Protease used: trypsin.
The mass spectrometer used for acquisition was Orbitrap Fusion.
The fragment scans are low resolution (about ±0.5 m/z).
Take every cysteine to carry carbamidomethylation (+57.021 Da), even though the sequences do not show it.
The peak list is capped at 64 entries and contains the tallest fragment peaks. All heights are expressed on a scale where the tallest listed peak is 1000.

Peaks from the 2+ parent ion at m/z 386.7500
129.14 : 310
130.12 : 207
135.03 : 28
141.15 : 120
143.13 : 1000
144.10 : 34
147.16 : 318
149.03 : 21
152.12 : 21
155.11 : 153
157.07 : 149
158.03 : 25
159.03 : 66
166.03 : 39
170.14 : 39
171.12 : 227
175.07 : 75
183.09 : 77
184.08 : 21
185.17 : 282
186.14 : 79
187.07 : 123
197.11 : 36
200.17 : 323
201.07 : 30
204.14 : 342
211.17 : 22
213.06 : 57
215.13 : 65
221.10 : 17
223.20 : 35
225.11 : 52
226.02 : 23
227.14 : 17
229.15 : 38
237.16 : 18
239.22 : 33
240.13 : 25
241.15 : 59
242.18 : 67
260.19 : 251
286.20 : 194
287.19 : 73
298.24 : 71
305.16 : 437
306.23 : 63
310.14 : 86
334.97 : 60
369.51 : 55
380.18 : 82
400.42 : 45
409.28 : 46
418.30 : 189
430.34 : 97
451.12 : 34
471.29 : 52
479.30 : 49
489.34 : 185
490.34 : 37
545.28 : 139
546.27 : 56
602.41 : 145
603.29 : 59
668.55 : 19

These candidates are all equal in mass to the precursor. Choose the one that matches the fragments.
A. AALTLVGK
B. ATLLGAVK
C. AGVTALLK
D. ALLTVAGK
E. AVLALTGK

Pick E, AVLALTGK.

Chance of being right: 0.99
Annotated peaks: y1-H2O 129.14; a2 143.13; y1 147.16; b2 171.12; y2-NH3 187.07; y2 204.14; y3 305.16; y4 418.30; y5-H2O 471.29; y5 489.34; y5 iso1 490.34; y6 602.41; y6 iso1 603.29